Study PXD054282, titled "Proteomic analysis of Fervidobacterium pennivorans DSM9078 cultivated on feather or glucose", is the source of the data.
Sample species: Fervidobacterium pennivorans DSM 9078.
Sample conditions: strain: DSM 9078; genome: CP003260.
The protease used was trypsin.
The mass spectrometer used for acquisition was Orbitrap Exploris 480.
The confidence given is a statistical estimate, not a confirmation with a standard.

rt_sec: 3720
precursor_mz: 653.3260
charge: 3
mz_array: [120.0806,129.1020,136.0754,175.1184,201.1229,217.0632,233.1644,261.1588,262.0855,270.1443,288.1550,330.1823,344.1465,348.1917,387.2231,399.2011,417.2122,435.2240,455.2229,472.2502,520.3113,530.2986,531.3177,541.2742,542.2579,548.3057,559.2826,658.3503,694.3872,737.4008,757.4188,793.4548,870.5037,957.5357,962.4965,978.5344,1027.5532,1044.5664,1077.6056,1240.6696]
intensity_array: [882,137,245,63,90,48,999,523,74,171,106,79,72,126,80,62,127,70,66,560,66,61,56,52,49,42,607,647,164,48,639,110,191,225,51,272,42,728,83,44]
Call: M[+15.9949]NIDDIYVGQVYEVKR (0.90)
Modifications: oxidation on M1; Monoisotopic mass: 1956.9615 Da; Bond coverage: 7 of 15; Protein match: Acyl dehydratase (Ferpe_0542, H9UAY7); Position in protein: 1-16; Organism: Fervidobacterium pennivorans
Marked peaks:
175.12 → y(1)
694.39 → y(5)
793.45 → y(6)
978.53 → y(8)
1077.61 → y(9)
1240.67 → y(10)
262.09 → b(2)
530.30 → y(9)-H2O++
136.08 → imm Y
Probable co-eluting peptide: FLSSLVVSPNGGK [z=2] - b(2) 261.16, b(3) 348.19, b(4) 435.22, y(5) 472.25, b(5) 548.31, y(6) 559.28, y(7) 658.35, y(8) 757.42, y(9) 870.50, y(10) 957.54, b(10) 1044.57